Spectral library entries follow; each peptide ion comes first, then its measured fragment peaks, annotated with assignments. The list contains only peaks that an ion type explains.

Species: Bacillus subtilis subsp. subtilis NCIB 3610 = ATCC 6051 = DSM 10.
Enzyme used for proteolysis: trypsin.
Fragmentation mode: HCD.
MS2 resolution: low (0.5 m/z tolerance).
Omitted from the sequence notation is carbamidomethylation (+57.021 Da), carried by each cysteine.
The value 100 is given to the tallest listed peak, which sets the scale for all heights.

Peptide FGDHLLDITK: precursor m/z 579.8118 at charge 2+
```text
m/z 248.17 (I 100) y2;
m/z 361.24 (I 51) y3;
m/z 457.07 (I 54) b4;
m/z 798.30 (I 56) b7
```
Match confidence: confident